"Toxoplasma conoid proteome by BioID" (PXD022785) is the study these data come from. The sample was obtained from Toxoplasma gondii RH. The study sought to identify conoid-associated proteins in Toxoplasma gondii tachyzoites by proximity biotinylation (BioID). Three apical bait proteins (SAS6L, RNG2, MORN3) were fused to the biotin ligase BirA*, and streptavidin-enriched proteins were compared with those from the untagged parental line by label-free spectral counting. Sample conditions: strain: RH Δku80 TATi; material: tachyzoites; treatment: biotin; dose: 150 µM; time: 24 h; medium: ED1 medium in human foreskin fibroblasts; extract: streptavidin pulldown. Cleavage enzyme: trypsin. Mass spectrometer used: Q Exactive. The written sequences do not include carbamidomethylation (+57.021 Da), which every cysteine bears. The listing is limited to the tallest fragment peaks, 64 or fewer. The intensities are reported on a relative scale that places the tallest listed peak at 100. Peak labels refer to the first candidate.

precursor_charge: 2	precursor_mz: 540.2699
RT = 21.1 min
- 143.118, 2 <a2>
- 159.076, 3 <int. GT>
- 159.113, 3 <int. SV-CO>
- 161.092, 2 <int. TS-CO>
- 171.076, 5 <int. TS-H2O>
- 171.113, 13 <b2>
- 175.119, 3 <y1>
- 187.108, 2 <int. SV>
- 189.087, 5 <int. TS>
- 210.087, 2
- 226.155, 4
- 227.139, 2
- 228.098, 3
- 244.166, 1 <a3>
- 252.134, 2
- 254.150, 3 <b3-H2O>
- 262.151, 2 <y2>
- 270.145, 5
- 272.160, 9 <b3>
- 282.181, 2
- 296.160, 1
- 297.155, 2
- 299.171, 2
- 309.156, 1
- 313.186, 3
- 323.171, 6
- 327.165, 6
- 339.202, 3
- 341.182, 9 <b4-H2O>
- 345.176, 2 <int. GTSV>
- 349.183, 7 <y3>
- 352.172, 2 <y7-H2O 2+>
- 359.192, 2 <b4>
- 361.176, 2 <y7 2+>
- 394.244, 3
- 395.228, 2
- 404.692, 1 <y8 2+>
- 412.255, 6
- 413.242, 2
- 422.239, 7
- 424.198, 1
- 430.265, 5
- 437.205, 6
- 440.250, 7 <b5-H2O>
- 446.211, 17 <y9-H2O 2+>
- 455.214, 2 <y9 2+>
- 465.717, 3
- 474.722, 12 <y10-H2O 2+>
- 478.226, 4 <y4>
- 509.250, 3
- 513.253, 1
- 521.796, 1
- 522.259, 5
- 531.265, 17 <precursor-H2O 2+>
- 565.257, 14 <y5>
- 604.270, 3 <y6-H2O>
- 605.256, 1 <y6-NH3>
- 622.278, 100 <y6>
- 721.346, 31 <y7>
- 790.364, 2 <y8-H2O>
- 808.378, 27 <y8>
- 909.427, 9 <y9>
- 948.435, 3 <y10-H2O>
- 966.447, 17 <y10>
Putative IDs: {"LGTSVGSESSR": "very strong"}
Modified residues: none; Monoisotopic mass: 1078.5255 Da; Mass error: -0.2 ppm; Bond coverage: 10 of 10; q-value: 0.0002; Species: Toxoplasma gondii; Residues whose order the peaks leave open: none